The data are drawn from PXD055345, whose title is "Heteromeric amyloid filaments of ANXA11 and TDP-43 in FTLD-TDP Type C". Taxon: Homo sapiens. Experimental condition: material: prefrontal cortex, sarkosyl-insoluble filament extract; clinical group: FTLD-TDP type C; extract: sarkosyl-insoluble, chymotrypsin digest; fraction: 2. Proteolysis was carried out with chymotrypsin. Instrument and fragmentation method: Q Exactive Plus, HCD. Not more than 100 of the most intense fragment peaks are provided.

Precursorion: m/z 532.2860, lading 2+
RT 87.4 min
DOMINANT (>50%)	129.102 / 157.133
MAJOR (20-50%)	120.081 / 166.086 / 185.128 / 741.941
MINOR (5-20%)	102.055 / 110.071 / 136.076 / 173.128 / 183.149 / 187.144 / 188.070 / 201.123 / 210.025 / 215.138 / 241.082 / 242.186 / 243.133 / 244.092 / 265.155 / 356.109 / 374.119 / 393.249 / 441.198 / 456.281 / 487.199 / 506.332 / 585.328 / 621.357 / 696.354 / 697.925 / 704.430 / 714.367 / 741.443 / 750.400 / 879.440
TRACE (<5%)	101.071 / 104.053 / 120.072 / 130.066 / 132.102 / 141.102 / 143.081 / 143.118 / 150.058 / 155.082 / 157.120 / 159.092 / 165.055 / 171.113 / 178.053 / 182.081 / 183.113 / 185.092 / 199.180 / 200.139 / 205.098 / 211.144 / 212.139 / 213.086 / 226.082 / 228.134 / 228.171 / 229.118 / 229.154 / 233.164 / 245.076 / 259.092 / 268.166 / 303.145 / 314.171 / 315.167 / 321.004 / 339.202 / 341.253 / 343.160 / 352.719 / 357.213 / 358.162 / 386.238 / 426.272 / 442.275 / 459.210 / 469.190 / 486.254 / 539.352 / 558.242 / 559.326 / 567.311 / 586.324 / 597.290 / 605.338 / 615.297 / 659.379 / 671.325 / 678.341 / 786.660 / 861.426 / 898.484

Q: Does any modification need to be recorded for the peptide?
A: No reportable modification.

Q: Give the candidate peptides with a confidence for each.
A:
  ALEEDLKVF - 99%

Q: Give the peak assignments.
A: y1 = 166.09, y2 = 265.16, y3 = 393.25, y4 = 506.33, y5 = 621.36, y6 = 750.40, y7 = 879.44, b2 = 185.13, b3 = 314.17, b5 = 558.24, b6 = 671.33, b8 = 898.48, y7-H2O = 861.43, a2 = 157.13, internal LKV = 341.25, internal EED-H2O = 356.11, internal DLK = 357.21, internal EDL = 358.16, internal EED = 374.12, internal DLKV = 456.28, internal EDLK = 486.25, immonium E = 102.06, immonium F = 120.08

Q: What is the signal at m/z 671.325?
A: m/z 671.325 is b6: the first 6 residues (ALEEDL), charge 1+.

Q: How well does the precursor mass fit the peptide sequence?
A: The deviation from the calculated m/z of 532.2871 is -2.1 ppm.

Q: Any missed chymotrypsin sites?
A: Number missed: 2, directly after L2 and L6.

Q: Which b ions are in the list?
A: b2, b3, b5, b6 and b8.